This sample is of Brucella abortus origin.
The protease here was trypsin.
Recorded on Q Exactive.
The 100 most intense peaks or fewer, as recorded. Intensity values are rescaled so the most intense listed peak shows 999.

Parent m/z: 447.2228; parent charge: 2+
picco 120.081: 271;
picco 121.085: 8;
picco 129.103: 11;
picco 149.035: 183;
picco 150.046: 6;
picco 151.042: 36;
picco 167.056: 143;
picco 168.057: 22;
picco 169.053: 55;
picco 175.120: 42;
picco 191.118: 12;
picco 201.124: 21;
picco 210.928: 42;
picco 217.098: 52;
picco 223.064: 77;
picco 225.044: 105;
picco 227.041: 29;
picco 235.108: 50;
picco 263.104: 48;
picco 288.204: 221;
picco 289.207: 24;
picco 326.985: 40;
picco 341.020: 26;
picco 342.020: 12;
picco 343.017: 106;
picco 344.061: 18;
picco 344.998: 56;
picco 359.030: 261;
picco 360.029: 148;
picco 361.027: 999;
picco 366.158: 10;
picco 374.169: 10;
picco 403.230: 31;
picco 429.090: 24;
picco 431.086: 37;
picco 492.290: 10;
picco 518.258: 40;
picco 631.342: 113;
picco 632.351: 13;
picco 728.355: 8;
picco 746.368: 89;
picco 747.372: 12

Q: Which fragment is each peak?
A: 175.120 is y1 +R, 288.204 is y2 +I, 403.230 is y3 +D, 518.258 is y4 +D, 631.342 is y5 +L, 746.368 is y6 +D, 263.104 is b2 +FD, 728.355 is y6-H2O, 235.108 is a2, 120.081 is imm F, 121.085 is imm F isotope, 289.207 is y2 isotope, 632.351 is y5 isotope, 747.372 is y6 isotope

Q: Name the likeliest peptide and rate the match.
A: FDLDDIR [99%]

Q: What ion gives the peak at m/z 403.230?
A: m/z 403.230, ion y3, the last 3 residues (DIR), charge 1+.

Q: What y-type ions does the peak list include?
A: y1, y2, y3, y4, y5 and y6.

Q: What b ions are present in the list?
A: b2.

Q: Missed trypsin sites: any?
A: Zero.